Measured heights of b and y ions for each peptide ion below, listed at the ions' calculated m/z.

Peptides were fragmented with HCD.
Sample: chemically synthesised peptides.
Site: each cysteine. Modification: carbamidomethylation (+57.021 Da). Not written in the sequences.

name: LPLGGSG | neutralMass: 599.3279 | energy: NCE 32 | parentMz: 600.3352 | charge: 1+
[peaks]
mz 525.303 intens 6.00 b6
mz 487.251 intens 100.00 y6
mz 438.271 intens 8.00 b5
mz 390.198 intens 10.00 y5
mz 381.250 intens 18.99 b4
mz 324.228 intens 18.99 b3
mz 277.114 intens 8.00 y4
mz 211.144 intens 75.00 b2
mz 163.071 intens 4.00 y2
//

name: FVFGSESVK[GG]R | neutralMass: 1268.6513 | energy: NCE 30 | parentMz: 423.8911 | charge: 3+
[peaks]
mz 1023.522 intens 5.00 y8
mz 876.453 intens 93.02 y7
mz 819.432 intens 60.99 y6
mz 732.400 intens 33.01 y5
mz 603.357 intens 100.00 y4
mz 516.325 intens 33.01 y3
mz 512.265 intens 17.00 y8^2
mz 438.730 intens 6.00 y7^2
mz 417.257 intens 52.00 y2
mz 410.220 intens 13.00 y6^2
mz 302.182 intens 3.00 y4^2
mz 247.144 intens 42.99 b2
mz 175.119 intens 26.00 y1
//

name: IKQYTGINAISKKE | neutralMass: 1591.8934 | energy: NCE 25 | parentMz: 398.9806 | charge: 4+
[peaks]
mz 918.504 intens 2.00 b8
mz 804.461 intens 2.00 b7
mz 789.446 intens 15.00 y7
mz 691.377 intens 9.00 b6
mz 675.404 intens 12.00 y6
mz 612.335 intens 4.00 y11^2
mz 604.366 intens 18.99 y5
mz 533.308 intens 5.00 b4
mz 530.803 intens 23.00 y10^2
mz 495.274 intens 4.00 b9^2
mz 493.944 intens 54.00 y13^3
mz 491.282 intens 58.01 y4
mz 480.280 intens 100.00 y9^2
mz 459.756 intens 9.00 b8^2
mz 451.769 intens 15.00 y8^2
mz 451.245 intens 6.00 y12^3
mz 404.250 intens 8.00 y3
mz 402.734 intens 2.00 b7^2
mz 395.227 intens 62.01 y7^2
mz 370.245 intens 9.00 b3
mz 354.205 intens 7.00 y10^3
mz 346.192 intens 3.00 b6^2
mz 338.205 intens 10.00 y6^2
mz 320.522 intens 2.00 y9^3
mz 317.682 intens 11.00 b5^2
mz 302.687 intens 9.00 y5^2
mz 301.515 intens 2.00 y8^3
mz 276.155 intens 30.00 y2
mz 246.145 intens 5.00 y4^2
mz 242.186 intens 8.00 b2
mz 148.060 intens 12.00 y1
//

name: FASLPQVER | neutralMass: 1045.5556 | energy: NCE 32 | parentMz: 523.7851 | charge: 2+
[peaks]
mz 899.495 intens 12.00 y8
mz 828.457 intens 54.00 y7
mz 741.425 intens 8.00 y6
mz 628.341 intens 100.00 y5
mz 531.289 intens 4.00 y4
mz 403.230 intens 2.00 y3
mz 371.216 intens 1.00 y6^2
mz 314.674 intens 18.01 y5^2
mz 306.145 intens 18.99 b3
mz 304.162 intens 2.00 y2
mz 219.113 intens 23.00 b2
mz 175.119 intens 5.00 y1
//